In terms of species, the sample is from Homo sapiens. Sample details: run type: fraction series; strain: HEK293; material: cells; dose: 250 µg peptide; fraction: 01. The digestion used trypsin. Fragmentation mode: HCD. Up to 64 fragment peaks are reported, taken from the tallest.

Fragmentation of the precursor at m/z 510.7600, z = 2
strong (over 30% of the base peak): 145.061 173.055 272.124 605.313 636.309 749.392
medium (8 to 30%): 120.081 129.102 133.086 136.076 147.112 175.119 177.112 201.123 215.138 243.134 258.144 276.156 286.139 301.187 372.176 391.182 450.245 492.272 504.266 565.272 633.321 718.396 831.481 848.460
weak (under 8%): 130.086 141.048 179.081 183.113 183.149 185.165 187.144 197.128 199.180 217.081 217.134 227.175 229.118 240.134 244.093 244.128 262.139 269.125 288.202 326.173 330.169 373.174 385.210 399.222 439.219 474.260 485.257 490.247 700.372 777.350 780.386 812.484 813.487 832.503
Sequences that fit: {"(carb)-EVLADFQR": "highly likely"}
Calculated monoisotopic mass: 1019.5036 Da
Precursor mass error: +1.8 ppm
Observed mass: 1019.505 Da
Stretches of unproven order: F6-Q7
Interpreted peaks: b(1) (173.055); y(5) (636.309); y(6) (749.392); b(2) (272.124); a(1) (145.061); y(3) (450.245); y(4) (565.272); y(7) (848.460); y(1) (175.119); F immonium (120.081); a(2) (244.128); VLAD internal (399.222); b(3) (385.210)